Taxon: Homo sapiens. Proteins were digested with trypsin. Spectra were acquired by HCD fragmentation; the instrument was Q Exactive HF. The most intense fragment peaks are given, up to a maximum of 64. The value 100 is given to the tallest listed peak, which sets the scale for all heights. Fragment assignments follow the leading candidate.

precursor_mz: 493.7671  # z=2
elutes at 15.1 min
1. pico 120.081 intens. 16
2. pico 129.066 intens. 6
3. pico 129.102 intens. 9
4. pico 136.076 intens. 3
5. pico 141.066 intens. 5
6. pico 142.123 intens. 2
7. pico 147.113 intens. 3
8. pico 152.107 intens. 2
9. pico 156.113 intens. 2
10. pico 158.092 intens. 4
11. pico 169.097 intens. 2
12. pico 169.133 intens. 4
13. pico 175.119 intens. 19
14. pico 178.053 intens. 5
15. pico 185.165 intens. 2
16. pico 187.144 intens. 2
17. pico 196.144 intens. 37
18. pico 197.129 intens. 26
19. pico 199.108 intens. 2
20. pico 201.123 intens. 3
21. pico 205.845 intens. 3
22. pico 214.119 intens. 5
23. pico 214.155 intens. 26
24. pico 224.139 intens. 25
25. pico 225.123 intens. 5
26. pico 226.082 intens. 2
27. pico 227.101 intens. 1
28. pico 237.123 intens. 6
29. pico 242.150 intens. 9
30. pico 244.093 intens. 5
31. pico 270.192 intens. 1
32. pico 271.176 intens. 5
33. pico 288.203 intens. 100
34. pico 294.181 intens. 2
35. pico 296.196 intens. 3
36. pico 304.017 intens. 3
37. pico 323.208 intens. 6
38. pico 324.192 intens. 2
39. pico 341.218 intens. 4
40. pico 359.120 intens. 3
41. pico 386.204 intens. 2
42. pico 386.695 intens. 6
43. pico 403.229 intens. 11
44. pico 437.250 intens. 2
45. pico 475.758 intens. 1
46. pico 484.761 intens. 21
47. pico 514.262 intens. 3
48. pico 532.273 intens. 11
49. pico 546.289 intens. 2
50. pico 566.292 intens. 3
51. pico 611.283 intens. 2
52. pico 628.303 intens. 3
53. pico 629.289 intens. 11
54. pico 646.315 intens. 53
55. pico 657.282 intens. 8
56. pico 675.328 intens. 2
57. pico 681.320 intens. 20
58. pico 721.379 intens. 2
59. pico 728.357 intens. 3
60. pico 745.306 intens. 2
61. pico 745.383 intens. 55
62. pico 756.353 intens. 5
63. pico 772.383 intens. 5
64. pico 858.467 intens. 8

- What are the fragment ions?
  y1-NH3 = 158.092; y1 = 175.119; int VN = 214.119; a2 = 214.155; b2-H2O = 224.139; b2-NH3 = 225.123; int NE-H2O = 226.082; b2 = 242.150; int NE = 244.093; y2-H2O = 270.192; y2-NH3 = 271.176; y2 = 288.203; b3-H2O = 323.208; b3-NH3 = 324.192; b3 = 341.218; int NED = 359.120; y3-NH3 = 386.204; y3 = 403.229; b4-H2O = 437.250; parent-H2O++ = 484.761; y4-H2O = 514.262; y4 = 532.273; b5-H2O = 566.292; y5-H2O = 628.303; y5-NH3 = 629.289; y5 = 646.315; b6-H2O = 681.320; y6-NH3 = 728.357; y6 = 745.383; y7 = 858.467

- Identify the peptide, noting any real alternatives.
  QLVNEDLR
Estimated probability: 99%
Runners-up: none found

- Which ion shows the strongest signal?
  What appears at m/z 288.203 is y2, namely the last 2 residues (LR), charge 1+.

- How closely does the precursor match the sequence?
  Calculation gives m/z 493.7669, hence an error of +0.4 ppm.

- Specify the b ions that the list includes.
  b2 and b3.